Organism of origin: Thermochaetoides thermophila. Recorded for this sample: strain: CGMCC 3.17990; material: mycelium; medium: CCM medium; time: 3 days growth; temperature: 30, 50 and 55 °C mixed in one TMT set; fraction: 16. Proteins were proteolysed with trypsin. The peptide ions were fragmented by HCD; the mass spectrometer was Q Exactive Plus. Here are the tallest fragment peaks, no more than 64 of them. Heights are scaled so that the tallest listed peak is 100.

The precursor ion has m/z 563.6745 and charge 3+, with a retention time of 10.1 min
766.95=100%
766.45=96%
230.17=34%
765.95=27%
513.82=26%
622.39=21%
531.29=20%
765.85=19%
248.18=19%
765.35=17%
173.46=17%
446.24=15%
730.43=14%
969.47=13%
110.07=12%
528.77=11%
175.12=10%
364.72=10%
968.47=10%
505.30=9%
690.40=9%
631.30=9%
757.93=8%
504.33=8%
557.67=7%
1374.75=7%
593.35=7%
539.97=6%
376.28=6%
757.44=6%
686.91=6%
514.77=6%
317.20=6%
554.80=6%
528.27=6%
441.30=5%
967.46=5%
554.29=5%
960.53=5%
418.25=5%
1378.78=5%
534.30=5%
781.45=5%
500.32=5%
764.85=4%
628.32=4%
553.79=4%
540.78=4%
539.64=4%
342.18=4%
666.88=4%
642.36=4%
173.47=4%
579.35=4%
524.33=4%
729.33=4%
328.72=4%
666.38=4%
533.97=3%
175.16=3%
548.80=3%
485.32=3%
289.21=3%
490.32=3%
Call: [TMT6plex]-SEPVK[TMT6plex]GEAGK[TMT6plex], probability 0.90
Mods: a TMT 6/10/11-plex tag on the N-terminus, a TMT 6/10/11-plex tag on K5 and a TMT 6/10/11-plex tag on K10
Theoretical neutral mass: 1688.0077 Da
Precursor error: -3.6 ppm
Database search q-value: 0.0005
Precursor neutral mass: 1688.002 Da
Residues the ladder does not order: P3-V4, G6-E7, A8-G9
Peak assignments:
cleaved tag	230.17
a1	289.21
b1	317.20
y1	376.28
a2	418.25
b2	446.24
b5++	500.32
y3	504.33
y6++	524.33
p-H2O+++	557.67
b7++	593.35
y8++	622.39
b4	642.36
y9++	686.91
y5	690.40